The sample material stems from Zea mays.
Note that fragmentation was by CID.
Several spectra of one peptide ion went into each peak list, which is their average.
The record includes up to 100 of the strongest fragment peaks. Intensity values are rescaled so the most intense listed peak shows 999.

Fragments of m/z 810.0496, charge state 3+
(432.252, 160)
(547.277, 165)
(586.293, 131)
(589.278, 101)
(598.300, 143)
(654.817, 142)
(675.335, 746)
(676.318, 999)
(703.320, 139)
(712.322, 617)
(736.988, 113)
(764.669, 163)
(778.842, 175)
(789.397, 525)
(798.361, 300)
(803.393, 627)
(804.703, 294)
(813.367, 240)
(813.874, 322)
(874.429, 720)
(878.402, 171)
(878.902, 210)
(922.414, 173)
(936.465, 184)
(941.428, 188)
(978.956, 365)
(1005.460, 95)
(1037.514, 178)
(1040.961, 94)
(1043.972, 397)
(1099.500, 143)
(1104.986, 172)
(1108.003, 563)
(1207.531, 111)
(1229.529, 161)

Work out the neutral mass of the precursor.
Subtract 1.00728 from the m/z and multiply the result by 3: 2427.127 Da.

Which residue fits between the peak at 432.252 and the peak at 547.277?
Gap of 115.025 observed, consistent with residue mass 115.027 for aspartate (D).

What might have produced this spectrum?
NVQMLSHPNSLSDMAQQDSLGR (99%)

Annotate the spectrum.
{"432.252": "y4", "547.277": "y5", "586.293": "b5", "654.817": "b12^2", "675.335": "y6", "703.320": "b13-H2O^2", "712.322": "b13^2", "803.393": "y7", "813.367": "b15^2", "813.874": "b15^2+i", "874.429": "y8", "878.402": "y16^2", "878.902": "y16^2+i", "941.428": "b17^2", "1005.460": "y9", "1043.972": "y19^2", "1099.500": "y20-NH3^2", "1108.003": "y20^2", "1207.531": "y11"}

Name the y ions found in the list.
y4, y5, y6, y7, y8, y9, y11, y16, y19 and y20.

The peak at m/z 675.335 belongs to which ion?
It is y6 at m/z 675.335: the last 6 residues (QDSLGR), charge 1+.

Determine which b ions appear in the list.
b5, b12, b13, b15 and b17.